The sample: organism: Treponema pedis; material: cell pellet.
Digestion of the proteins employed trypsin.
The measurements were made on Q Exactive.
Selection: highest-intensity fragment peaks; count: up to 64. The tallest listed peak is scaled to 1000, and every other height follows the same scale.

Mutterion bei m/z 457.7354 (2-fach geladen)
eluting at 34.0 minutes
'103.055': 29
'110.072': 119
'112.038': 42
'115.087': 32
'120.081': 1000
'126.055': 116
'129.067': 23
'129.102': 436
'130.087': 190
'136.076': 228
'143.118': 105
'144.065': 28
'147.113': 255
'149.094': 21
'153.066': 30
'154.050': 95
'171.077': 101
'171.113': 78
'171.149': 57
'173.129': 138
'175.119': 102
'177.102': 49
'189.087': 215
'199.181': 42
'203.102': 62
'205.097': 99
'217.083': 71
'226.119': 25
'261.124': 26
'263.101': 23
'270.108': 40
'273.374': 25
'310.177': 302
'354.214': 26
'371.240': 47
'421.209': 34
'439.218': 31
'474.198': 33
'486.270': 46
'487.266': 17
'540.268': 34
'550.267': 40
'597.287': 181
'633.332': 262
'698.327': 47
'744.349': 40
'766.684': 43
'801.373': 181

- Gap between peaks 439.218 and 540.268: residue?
  Peak-to-peak difference 101.050; matches threonine (T), residue mass 101.048.

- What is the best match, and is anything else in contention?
  * LGFGTEYK (0.99)

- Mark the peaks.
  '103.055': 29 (unknown)
'110.072': 119 (unknown)
'112.038': 42 (unknown)
'115.087': 32 (unknown)
'120.081': 1000 (imm F)
'126.055': 116 (unknown)
'129.067': 23 (unknown)
'129.102': 436 (y1-H2O)
'130.087': 190 (y1-NH3)
'136.076': 228 (imm Y)
'143.118': 105 (a2)
'144.065': 28 (unknown)
'147.113': 255 (y1)
'149.094': 21 (unknown)
'153.066': 30 (unknown)
'154.050': 95 (unknown)
'171.077': 101 (unknown)
'171.113': 78 (b2)
'171.149': 57 (unknown)
'173.129': 138 (unknown)
'175.119': 102 (unknown)
'177.102': 49 (GF-CO internal)
'189.087': 215 (unknown)
'199.181': 42 (unknown)
'203.102': 62 (unknown)
'205.097': 99 (GF internal)
'217.083': 71 (unknown)
'226.119': 25 (unknown)
'261.124': 26 (unknown)
'263.101': 23 (unknown)
'270.108': 40 (unknown)
'273.374': 25 (unknown)
'310.177': 302 (y2)
'354.214': 26 (unknown)
'371.240': 47 (unknown)
'421.209': 34 (y3-H2O)
'439.218': 31 (y3)
'474.198': 33 (unknown)
'486.270': 46 (unknown)
'487.266': 17 (unknown)
'540.268': 34 (y4)
'550.267': 40 (unknown)
'597.287': 181 (y5)
'633.332': 262 (unknown)
'698.327': 47 (unknown)
'744.349': 40 (y6)
'766.684': 43 (unknown)
'801.373': 181 (y7)

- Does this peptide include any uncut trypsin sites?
  None were missed.

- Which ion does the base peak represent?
  The identity of the m/z 120.081 peak is imm F: the immonium ion of phenylalanine.

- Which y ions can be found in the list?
  y1, y2, y3, y4, y5, y6 and y7.